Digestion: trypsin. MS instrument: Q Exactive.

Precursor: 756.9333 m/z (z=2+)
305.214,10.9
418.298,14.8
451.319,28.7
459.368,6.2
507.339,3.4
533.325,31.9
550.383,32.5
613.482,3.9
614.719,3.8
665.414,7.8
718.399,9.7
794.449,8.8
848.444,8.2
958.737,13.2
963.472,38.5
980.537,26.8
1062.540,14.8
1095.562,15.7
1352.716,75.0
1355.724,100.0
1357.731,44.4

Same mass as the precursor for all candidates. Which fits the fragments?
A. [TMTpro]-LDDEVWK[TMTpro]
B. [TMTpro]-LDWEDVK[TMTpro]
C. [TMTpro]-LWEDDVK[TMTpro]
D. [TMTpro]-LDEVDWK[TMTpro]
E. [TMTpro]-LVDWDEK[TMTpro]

B, sequence [TMTpro]-LDWEDVK[TMTpro]. Count of matched b and y ions: 6 for A, 11 for B, 8 for C, 6 for D and 4 for E.

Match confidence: very high
Labelled peaks: 963.47 b(5) | 550.38 y(2) | 533.33 b(2) | 451.32 y(1) | 980.54 y(5) | 1095.56 y(6) | 1062.54 b(6) | 418.30 b(1) | 305.21 cleaved tag | 794.45 y(4) | 848.44 b(4) | 665.41 y(3)